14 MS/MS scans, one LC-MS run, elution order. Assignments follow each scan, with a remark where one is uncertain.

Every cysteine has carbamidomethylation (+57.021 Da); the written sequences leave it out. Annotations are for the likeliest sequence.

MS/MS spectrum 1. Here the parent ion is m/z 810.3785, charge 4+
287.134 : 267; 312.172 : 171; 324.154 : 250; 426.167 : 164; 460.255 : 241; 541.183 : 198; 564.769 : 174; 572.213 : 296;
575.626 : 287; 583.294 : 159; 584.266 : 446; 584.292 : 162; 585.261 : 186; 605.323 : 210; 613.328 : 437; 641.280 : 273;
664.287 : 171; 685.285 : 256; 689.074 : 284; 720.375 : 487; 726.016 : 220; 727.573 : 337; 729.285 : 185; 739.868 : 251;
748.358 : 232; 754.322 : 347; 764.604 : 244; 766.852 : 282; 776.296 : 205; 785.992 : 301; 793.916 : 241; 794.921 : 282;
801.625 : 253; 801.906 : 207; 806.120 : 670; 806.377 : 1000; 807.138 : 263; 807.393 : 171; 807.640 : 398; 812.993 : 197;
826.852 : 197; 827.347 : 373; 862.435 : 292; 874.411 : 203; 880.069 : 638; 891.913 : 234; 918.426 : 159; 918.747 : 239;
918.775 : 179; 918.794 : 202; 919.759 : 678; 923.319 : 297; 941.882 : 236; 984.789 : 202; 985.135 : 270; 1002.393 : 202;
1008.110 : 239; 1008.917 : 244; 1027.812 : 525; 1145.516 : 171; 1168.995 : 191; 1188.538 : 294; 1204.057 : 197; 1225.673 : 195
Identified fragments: y10++ = 613.328 | y12++ = 720.375 | y13++ = 793.916 | y14++ = 862.435 | y18++ = 1145.516 | y21+++ = 880.069 | y24+++ = 984.789 | b3 = 287.134 | b14++ = 826.852 | b6-NH3 = 584.266 | b12-H2O++ = 685.285 | precursor-NH3++++ = 806.120 | precursor-NH3++++ M+1 = 806.377 | b14++ M+1 = 827.347
Best match: GTQSLNPHNDYCQHFVDTGHRPQNFIR
Conf.: probable, 90%
Other candidates: none close
Formula: C139H204N46O43S
Monoisotopic mass: 3237.4911 Da
Intensity explained: 31%
Bonds covered: 7 of 26
Protein's organism: Homo sapiens

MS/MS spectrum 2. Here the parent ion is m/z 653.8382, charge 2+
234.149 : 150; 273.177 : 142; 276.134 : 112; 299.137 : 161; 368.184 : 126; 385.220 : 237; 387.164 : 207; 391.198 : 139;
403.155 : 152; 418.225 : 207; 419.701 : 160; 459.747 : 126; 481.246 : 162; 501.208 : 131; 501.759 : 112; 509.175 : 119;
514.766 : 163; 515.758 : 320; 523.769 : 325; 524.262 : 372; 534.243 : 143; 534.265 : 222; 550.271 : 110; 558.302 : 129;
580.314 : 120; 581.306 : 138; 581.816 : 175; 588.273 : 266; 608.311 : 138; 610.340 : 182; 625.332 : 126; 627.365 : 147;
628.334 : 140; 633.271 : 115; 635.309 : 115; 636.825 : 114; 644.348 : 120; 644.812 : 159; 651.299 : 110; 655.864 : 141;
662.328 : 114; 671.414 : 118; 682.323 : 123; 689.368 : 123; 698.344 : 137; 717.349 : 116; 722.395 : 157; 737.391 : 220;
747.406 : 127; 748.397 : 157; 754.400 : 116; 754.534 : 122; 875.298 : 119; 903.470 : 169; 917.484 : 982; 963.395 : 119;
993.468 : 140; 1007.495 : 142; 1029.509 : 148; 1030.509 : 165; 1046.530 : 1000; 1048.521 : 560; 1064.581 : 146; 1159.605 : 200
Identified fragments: y3 = 385.220 | y7 = 917.484 | y8 = 1046.530 | y8++ = 523.769 | y9 = 1159.605 | y9++ = 580.314 | y6-NH3 = 737.391 | y8-NH3 = 1029.509 | y8-H2O++ = 514.766 | y8-NH3 M+1 = 1030.509
Best match: FLEYQQLTHK
Conf.: probable, 90%
Other candidates: none close
Formula: C61H91N15O17
Monoisotopic mass: 1305.6717 Da
Intensity explained: 30%
Bonds covered: 4 of 9
Protein's organism: Homo sapiens

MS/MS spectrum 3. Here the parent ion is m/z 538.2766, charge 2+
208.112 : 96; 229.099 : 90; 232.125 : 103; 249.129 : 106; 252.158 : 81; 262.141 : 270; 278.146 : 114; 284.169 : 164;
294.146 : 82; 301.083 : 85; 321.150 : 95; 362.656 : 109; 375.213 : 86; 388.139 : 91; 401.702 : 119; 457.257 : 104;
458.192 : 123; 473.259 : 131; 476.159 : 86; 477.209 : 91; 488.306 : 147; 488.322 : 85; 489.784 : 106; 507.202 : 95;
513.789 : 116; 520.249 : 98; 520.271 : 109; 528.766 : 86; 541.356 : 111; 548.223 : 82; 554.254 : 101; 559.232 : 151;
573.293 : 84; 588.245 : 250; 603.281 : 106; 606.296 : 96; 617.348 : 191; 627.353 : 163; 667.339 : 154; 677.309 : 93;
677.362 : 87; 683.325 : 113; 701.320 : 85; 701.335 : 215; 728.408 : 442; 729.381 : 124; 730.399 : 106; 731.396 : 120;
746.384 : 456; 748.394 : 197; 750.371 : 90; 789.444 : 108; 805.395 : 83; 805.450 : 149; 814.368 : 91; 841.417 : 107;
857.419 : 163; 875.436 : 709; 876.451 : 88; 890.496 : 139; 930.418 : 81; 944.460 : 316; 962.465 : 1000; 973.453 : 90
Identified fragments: y2 = 262.141 | y4 = 488.306 | y5 = 617.348 | y6 = 746.384 | y7 = 875.436 | y8 = 962.465 | b5 = 588.245 | b6 = 701.335 | y7-H2O = 857.419 | y8-H2O = 944.460 | b6-H2O = 683.325
Best match: LSEEELLDK
Conf.: confident, 99%
Other candidates: none close
Formula: C46H78N10O19
Monoisotopic mass: 1074.5445 Da
Intensity explained: 39%
Bonds covered: 7 of 8
Protein's organism: Homo sapiens

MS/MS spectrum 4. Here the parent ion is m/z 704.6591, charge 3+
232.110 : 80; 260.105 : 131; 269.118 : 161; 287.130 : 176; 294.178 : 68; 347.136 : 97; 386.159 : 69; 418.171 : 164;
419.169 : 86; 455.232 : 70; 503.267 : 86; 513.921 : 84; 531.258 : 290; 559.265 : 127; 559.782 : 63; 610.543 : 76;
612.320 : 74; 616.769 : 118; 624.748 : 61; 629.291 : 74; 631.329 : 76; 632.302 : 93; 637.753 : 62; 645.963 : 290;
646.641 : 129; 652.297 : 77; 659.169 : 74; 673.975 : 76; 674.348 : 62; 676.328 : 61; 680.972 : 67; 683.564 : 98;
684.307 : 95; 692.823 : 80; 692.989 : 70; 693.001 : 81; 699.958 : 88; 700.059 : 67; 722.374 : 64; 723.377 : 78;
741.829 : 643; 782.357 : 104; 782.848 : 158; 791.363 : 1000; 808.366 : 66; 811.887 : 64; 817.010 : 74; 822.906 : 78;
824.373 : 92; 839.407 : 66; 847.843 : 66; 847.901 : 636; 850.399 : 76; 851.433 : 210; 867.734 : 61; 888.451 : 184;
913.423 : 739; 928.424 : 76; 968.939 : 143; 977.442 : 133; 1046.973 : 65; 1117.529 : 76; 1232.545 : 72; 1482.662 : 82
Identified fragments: y2 = 294.178 | y6 = 722.374 | y7 = 851.433 | y9 = 1117.529 | y9++ = 559.265 | y10 = 1232.545 | y10++ = 616.769 | y12 = 1482.662 | y12++ = 741.829 | y13++ = 791.363 | y14++ = 847.901 | y15++ = 913.423 | y16++ = 977.442 | b3 = 287.130 | b4 = 418.171 | b5 = 531.258 | y13-H2O++ = 782.357 | y13-NH3++ = 782.848 | y14-NH3++ = 839.407 | y16-NH3++ = 968.939 | b6-H2O = 612.320 | QM-CO internal = 232.110 | QM internal = 260.105 | SQM internal = 347.136
Best match: ASQMIVSYDEHEVNNTFK
Conf.: confident, 99%
Other candidates: none close
Formula: C91H138N24O32S
Monoisotopic mass: 2110.9630 Da
Intensity explained: 61%
Bonds covered: 10 of 17
Protein's organism: Homo sapiens

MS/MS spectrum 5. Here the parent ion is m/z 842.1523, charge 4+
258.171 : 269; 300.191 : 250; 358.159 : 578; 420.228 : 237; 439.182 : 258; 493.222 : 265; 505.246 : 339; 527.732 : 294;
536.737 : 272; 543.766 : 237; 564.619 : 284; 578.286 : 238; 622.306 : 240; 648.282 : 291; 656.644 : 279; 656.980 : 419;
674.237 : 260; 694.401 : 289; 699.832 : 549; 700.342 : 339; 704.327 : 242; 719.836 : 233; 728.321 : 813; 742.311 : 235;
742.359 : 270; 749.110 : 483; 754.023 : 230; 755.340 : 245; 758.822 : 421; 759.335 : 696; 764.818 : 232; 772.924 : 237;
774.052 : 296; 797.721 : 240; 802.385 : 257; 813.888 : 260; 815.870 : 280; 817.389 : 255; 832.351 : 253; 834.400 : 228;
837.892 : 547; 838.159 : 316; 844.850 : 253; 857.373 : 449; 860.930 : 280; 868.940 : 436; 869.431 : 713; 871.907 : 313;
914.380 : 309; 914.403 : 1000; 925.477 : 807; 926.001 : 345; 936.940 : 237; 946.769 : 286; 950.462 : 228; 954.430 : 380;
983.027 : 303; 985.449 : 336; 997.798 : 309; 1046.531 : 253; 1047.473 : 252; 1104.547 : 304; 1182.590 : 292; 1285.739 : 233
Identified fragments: y6 = 728.321 | y7 = 857.373 | y8 = 914.403 | y9 = 985.449 | y9++ = 493.222 | y10++ = 536.737 | y10+++ = 358.159 | y14++ = 758.822 | y16++ = 871.907 | y18+++ = 656.644 | y20+++ = 742.359 | y27+++ = 997.798 | b12++ = 699.832 | b15++ = 868.940 | b16++ = 925.477 | b18++ = 1046.531 | y10-H2O++ = 527.732 | b21-NH3++ = 1182.590 | precursor-NH3++++ = 837.892 | y18+++ M+1 = 656.980
Best match: NFLHLTDKDGEQPQILLEDSSAGEDSVHDR
Conf.: probable, 90%
Other candidates: none close
Formula: C142H221N41O54
Monoisotopic mass: 3364.5808 Da
Intensity explained: 41%
Bonds covered: 12 of 29
Protein's organism: Homo sapiens

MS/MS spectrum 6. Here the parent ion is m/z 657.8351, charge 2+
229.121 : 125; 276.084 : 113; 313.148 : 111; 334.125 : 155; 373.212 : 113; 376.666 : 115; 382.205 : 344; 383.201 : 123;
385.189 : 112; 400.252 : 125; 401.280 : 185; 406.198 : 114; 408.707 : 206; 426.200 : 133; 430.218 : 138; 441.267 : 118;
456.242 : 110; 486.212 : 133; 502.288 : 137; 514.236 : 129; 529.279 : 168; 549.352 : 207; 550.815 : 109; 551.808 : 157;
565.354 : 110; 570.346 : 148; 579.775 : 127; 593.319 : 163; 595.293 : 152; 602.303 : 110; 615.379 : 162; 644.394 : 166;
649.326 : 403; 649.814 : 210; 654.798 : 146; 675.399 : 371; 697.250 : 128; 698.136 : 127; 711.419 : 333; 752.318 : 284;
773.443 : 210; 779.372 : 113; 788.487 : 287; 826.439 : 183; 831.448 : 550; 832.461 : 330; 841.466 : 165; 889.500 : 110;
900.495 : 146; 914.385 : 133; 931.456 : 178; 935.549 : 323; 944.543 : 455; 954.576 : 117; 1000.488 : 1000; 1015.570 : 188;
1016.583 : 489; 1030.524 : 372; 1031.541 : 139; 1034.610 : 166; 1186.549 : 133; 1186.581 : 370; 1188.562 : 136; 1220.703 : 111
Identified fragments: y3 = 401.280 | y5 = 711.419 | y7 = 1000.488 | y8 = 1186.581 | b6 = 914.385 | b7++ = 514.236 | precursor-NH3++ = 649.326
Best match: KWCEYFILR
Conf.: probable, 95%
Other candidates: none close
Formula: C63H91N15O14S
Monoisotopic mass: 1313.6591 Da
Intensity explained: 20%
Bonds covered: 5 of 8
Protein's organism: Homo sapiens

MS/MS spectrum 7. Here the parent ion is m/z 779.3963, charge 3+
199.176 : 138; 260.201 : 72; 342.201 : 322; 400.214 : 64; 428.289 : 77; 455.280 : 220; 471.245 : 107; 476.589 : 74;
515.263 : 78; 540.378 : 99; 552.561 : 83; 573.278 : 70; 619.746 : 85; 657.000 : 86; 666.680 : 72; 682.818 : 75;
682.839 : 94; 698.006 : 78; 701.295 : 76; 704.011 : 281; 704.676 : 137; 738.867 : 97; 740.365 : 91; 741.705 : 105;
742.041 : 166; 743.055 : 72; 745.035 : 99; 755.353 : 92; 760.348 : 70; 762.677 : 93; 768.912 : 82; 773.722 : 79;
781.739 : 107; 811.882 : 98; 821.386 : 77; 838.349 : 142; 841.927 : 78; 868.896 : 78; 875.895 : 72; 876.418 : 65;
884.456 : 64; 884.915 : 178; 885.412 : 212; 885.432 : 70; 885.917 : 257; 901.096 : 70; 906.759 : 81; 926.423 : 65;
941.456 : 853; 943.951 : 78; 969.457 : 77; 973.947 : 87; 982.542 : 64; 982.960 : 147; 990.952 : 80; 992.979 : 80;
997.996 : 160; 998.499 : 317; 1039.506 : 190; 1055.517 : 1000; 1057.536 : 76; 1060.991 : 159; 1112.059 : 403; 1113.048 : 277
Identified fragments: y2 = 260.201 | y12++ = 738.867 | y14++ = 884.915 | y15++ = 941.456 | y16++ = 997.996 | y17++ = 1055.517 | y17+++ = 704.011 | y18++ = 1112.059 | y18+++ = 741.705 | b3 = 342.201 | b4 = 455.280 | b14++ = 884.456 | y13-NH3++ = 811.882 | y14-H2O++ = 875.895 | y14-NH3++ = 876.418 | precursor-NH3+++ = 773.722 | DILE internal = 471.245 | y18+++ M+1 = 742.041 | y14++ M+1 = 885.412 | y14++ M+2 = 885.917 | y16++ M+1 = 998.499
Best match: ILDILEYIHEHEYVHGDIK
Conf.: probable, 90%
Other candidates: none close
Formula: C108H162N26O32
Monoisotopic mass: 2335.1848 Da
Intensity explained: 56%
Bonds covered: 8 of 18
Protein's organism: Homo sapiens

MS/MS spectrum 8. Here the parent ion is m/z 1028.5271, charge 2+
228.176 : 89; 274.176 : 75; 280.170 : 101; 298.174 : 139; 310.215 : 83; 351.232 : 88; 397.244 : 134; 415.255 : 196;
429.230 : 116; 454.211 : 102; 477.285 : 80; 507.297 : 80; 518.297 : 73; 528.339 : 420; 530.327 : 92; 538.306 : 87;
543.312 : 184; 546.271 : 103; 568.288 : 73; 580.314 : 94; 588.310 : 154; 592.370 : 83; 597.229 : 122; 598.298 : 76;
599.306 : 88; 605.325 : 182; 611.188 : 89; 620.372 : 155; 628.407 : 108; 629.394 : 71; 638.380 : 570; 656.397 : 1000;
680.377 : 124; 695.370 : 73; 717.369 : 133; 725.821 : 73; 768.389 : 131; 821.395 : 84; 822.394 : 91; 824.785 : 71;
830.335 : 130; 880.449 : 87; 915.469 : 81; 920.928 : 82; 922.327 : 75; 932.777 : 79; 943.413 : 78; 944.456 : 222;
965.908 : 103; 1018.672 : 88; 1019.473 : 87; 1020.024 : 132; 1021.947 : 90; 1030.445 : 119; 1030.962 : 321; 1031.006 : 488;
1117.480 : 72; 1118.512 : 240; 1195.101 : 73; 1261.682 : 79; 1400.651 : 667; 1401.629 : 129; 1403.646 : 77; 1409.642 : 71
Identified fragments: y5 = 605.325 | y6 = 768.389 | y11 = 1400.651 | y13++ = 821.395 | b4 = 415.255 | b5 = 528.339 | b6 = 656.397 | b3-H2O = 298.174 | b4-H2O = 397.244 | b6-H2O = 638.380 | a6 = 628.407
Best match: ITTVLQPCDLFYQTTQK
Conf.: probable, 90%
Other candidates: none close
Formula: C92H146N22O29S
Monoisotopic mass: 2055.0347 Da
Intensity explained: 38%
Bonds covered: 5 of 16
Protein's organism: Homo sapiens

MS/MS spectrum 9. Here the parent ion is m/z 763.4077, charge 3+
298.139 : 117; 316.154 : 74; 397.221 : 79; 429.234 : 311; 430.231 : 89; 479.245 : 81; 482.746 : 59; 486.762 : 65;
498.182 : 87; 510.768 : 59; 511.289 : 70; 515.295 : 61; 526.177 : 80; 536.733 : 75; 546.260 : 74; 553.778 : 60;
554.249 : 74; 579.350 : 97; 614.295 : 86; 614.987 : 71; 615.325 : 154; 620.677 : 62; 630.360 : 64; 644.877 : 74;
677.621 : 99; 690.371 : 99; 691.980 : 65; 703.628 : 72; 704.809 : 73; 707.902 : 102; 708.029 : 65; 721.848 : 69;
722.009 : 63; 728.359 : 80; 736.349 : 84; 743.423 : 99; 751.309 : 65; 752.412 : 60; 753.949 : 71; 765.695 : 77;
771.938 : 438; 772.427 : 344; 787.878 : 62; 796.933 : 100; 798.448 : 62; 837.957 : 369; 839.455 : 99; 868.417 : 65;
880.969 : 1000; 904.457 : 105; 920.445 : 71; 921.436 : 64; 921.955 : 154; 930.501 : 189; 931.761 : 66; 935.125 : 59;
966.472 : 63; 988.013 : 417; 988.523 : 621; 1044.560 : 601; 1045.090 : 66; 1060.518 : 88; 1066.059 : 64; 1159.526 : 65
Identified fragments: y10++ = 579.350 | y12++ = 707.902 | y13++ = 743.423 | y14++ = 771.938 | y16++ = 880.969 | y17++ = 930.501 | y18++ = 988.013 | y19++ = 1044.560 | b4 = 429.234 | b6 = 615.325 | b7-H2O = 728.359 | y18++ M+1 = 988.523
Best match: SILDVSMGAQEPSRPLFSLIK
Conf.: probable, 90%
Other candidates: none close
Formula: C102H170N26O31S
Monoisotopic mass: 2287.2246 Da
Intensity explained: 48%
Bonds covered: 9 of 20
Protein's organism: Homo sapiens

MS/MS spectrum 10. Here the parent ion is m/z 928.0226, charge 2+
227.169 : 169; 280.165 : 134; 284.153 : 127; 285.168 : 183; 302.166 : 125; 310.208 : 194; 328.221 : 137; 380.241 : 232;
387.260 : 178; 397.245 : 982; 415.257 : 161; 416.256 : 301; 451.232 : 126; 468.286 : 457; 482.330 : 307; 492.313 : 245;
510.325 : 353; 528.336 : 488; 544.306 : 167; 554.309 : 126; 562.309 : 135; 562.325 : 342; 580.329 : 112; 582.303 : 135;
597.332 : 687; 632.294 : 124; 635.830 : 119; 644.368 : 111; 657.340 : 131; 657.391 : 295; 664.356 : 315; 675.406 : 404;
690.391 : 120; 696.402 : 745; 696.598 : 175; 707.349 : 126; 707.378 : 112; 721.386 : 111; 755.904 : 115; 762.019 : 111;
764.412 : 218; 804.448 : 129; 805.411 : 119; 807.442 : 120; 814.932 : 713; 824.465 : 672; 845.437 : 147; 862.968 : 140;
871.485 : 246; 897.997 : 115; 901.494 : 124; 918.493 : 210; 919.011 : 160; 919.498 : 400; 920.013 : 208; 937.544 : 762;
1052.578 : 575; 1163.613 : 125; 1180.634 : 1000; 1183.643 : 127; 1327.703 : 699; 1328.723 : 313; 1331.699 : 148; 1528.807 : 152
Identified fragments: y4 = 468.286 | y5 = 597.332 | y6 = 696.402 | y7 = 824.465 | y8 = 937.544 | y9 = 1052.578 | y10 = 1180.634 | y11 = 1327.703 | y11++ = 664.356 | y13++ = 764.412 | y14++ = 814.932 | y15++ = 871.485 | b3 = 328.221 | b4 = 415.257 | b5 = 528.336 | b6 = 675.406 | b8 = 918.493 | y7-NH3 = 807.442 | y10-NH3 = 1163.613 | y10-NH3++ = 582.303 | y13-NH3++ = 755.904 | y15-NH3++ = 862.968 | b3-H2O = 310.208 | b4-H2O = 397.245 | b5-H2O = 510.325 | b6-H2O = 657.391 | a4 = 387.260 | precursor-H2O++ = 919.011 | precursor-NH3++ = 919.498 | EALH internal = 451.232
Best match: LLTSLFQDLQVEALHK
Conf.: confident, 99%
Other candidates: none close
Formula: C85H139N21O25
Monoisotopic mass: 1854.0251 Da
Intensity explained: 68%
Bonds covered: 12 of 15
Protein's organism: Homo sapiens

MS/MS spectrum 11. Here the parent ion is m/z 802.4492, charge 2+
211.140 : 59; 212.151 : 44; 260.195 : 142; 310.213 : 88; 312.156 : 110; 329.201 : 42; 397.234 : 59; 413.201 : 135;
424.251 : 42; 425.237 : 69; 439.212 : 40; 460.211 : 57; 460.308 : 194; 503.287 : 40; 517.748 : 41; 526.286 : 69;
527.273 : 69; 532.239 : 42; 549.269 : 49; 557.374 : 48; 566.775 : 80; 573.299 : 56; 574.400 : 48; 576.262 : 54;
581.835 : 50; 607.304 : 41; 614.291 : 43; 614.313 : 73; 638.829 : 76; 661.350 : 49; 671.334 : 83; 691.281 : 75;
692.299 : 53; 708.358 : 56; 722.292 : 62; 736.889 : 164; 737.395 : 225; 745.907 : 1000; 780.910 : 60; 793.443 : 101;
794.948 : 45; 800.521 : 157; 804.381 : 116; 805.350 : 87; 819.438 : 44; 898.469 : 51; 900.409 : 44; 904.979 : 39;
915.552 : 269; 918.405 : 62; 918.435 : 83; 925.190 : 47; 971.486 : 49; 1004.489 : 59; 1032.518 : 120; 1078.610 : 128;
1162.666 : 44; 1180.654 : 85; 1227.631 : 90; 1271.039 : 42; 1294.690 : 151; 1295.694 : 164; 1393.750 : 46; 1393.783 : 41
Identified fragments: y2 = 260.195 | y4 = 460.308 | y7 = 800.521 | b2 = 211.140 | b3 = 310.213 | b4 = 425.237 | b5 = 526.286 | y11-NH3++ = 638.829 | y13-NH3++ = 736.889 | b6-H2O = 671.334 | b8-NH3 = 900.409 | b11-NH3 = 1227.631 | precursor-NH3++ = 793.443 | PVD internal = 312.156 | PVDT internal = 413.201 | PVDTY internal = 576.262 | y13-NH3++ M+1 = 737.395
Best match: IPVDTYNNILTVLK with an M+1 precursor
Conf.: likely, 75%
Other candidates: none close

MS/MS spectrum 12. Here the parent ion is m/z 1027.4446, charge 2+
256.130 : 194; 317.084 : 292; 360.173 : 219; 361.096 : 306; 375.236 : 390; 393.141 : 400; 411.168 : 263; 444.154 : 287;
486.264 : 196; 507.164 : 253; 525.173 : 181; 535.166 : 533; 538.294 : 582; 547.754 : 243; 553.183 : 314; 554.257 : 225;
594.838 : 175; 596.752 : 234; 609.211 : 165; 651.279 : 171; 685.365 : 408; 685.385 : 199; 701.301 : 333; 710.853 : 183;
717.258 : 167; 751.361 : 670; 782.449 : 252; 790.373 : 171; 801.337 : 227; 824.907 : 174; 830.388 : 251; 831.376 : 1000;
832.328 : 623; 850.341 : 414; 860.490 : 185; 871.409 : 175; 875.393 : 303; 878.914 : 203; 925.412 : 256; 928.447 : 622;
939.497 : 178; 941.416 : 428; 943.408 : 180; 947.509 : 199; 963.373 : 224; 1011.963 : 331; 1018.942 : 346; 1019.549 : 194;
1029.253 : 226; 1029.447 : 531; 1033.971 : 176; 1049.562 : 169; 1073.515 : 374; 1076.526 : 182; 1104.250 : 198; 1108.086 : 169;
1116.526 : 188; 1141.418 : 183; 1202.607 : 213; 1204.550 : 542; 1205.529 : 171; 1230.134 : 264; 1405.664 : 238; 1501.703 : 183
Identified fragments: y3 = 375.236 | y4 = 538.294 | y5 = 685.365 | y8 = 1073.515 | y9 = 1204.550 | y12 = 1501.703 | y12++ = 751.361 | y13++ = 831.376 | b4 = 393.141 | b5 = 553.183 | b8 = 850.341 | b10 = 1141.418 | b5-H2O = 535.166 | b8-H2O = 832.328 | b9-H2O = 963.373 | precursor-NH3++ = 1018.942
Best match: SSMSCPTVMCDIFYSLR
Conf.: confident, 99%
Other candidates: none close
Formula: C86H136N22O28S4
Monoisotopic mass: 2052.8777 Da
Intensity explained: 39%
Bonds covered: 8 of 16
Protein's organism: Homo sapiens

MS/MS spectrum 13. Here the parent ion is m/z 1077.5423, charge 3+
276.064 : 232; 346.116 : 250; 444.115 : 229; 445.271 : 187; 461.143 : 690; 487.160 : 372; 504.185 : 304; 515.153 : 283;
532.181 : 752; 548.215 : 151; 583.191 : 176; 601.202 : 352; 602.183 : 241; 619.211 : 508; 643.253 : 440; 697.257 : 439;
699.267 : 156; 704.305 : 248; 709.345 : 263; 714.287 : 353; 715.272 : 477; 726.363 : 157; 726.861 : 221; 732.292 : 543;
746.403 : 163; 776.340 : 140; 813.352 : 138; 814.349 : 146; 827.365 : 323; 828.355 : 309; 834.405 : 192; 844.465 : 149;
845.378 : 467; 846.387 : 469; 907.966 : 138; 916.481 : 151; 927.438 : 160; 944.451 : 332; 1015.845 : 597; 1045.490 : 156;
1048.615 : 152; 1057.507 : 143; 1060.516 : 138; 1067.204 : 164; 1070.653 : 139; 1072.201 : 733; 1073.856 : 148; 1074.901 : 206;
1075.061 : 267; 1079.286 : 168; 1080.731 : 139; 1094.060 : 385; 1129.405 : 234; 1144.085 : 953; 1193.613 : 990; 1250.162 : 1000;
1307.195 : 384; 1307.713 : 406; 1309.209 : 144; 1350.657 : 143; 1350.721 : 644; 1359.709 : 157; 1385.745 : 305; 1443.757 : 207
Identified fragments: y4 = 445.271 | y7 = 844.465 | y11 = 1350.657 | y12++ = 726.363 | y15++ = 907.966 | y19++ = 1144.085 | y20++ = 1193.613 | y21++ = 1250.162 | y24++ = 1385.745 | y26+++ = 1015.845 | b3 = 346.116 | b4 = 461.143 | b5 = 532.181 | b6 = 619.211 | b7 = 732.292 | b8 = 845.378 | b9 = 944.451 | b10 = 1045.490 | b4-NH3 = 444.115 | b5-NH3 = 515.153 | b6-H2O = 601.202 | b6-NH3 = 602.183 | b7-H2O = 714.287 | b7-NH3 = 715.272 | b8-H2O = 827.365 | b8-NH3 = 828.355 | b9-NH3 = 927.438 | a5 = 504.185 | CD internal = 276.064 | y12++ M+1 = 726.861 | b8 M+1 = 846.387
Best match: ANCDASLIVTEELHLITFETEVYHQGLK
Conf.: probable, 90%
Other candidates: none close
Formula: C143H224N36O47S
Monoisotopic mass: 3229.5965 Da
Intensity explained: 60%
Bonds covered: 14 of 27
Protein's organism: Homo sapiens

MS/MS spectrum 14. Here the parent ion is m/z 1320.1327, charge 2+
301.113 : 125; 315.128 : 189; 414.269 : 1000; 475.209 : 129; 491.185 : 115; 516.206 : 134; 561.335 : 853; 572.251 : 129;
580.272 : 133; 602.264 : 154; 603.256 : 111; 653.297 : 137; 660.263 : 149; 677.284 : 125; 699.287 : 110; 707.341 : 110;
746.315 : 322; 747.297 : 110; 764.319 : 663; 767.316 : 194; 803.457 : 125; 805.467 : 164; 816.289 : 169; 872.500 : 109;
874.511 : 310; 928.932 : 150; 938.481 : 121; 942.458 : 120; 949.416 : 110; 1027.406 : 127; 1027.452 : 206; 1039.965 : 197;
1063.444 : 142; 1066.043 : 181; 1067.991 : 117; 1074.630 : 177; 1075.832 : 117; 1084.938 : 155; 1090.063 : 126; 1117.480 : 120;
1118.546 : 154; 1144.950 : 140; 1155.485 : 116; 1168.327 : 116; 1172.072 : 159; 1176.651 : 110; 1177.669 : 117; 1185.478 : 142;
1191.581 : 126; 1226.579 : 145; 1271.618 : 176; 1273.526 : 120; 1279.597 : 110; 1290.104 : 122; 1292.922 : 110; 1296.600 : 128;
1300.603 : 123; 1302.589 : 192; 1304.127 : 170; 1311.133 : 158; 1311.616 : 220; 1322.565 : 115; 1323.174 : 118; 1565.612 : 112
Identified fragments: y4 = 414.269 | y5 = 561.335 | y7 = 803.457 | y8 = 874.511 | y10 = 1074.630 | y17++ = 938.481 | y22++ = 1191.581 | b6 = 677.284 | b7 = 764.319 | b5-H2O = 602.264 | b6-NH3 = 660.263 | b7-H2O = 746.315 | b7-NH3 = 747.297 | precursor-H2O++ = 1311.133 | precursor-NH3++ = 1311.616 | PSNCL internal = 572.251
Best match: EQFSQGSPSNCLETSLAEIFPLGK
Conf.: probable, 90%
Other candidates: none close
Formula: C115H179N29O40S
Monoisotopic mass: 2638.2585 Da
Intensity explained: 42%
Bonds covered: 8 of 23
Protein's organism: Homo sapiens

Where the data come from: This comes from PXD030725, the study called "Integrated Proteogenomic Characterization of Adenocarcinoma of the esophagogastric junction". Sample origin: Homo sapiens. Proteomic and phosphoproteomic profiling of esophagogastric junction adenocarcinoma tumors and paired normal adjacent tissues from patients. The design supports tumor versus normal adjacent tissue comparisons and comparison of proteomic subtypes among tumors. Conditions of this sample: material: esophagogastric junction tissue. Proteins were cut into peptides with trypsin. Note that the instrument was autoflex.